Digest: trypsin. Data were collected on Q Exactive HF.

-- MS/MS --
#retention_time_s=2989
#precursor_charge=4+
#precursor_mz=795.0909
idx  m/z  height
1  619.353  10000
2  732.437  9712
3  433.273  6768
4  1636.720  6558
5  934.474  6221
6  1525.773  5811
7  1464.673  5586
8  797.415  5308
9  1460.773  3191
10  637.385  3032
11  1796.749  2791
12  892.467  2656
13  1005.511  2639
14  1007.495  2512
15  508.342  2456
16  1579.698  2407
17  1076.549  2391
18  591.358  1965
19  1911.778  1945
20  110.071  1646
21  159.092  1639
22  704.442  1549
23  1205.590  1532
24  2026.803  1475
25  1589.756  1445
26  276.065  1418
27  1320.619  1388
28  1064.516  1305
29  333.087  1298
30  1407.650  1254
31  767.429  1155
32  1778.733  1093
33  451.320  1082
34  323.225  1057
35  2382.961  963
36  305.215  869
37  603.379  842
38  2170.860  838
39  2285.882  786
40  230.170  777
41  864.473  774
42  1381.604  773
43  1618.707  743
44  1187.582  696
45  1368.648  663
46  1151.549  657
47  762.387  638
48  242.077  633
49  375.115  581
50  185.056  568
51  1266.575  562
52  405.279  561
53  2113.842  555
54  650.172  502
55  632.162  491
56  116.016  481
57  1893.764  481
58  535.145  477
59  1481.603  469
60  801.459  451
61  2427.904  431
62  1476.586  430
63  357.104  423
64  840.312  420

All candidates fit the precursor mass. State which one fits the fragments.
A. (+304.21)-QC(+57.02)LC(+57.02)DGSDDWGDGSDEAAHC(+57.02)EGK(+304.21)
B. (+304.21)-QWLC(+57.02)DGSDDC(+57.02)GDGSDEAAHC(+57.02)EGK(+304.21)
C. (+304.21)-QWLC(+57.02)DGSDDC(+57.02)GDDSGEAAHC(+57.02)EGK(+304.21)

It is B, (+304.21)-QWLC(+57.02)DGSDDC(+57.02)GDGSDEAAHC(+57.02)EGK(+304.21).

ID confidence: 99%
Peak identities: 451.320 = y1+; 508.342 = y2+; 637.385 = y3+; 797.415 = y4+; 934.474 = y5+; 1005.511 = y6+; 1076.549 = y7+; 1205.590 = y8+; 1320.619 = y9+; 1407.650 = y10+; 1464.673 = y11+; 1579.698 = y12+; 1636.720 = y13+; 1796.749 = y14+; 1911.778 = y15+; 2026.803 = y16+; 2113.842 = y17+; 2170.860 = y18+; 2285.882 = y19+; 433.273 = b1+; 619.353 = b2+; 732.437 = b3+; 892.467 = b4+; 1007.495 = b5+; 1064.516 = b6+; 1151.549 = b7+; 1266.575 = b8+; 1381.604 = b9+; 1187.582 = y8-H2O+; 1618.707 = y13-H2O+; 1778.733 = y14-H2O+; 1893.764 = y15-H2O+; 2427.904 = y20-H2O+; 405.279 = a1+; 591.358 = a2+; 704.442 = a3+; 864.473 = a4+; 276.065 = C(+57.02)D internal; 333.087 = C(+57.02)DG internal; 375.115 = DGSD internal; 110.071 = imm H; 159.092 = imm W; 305.215 = intact tag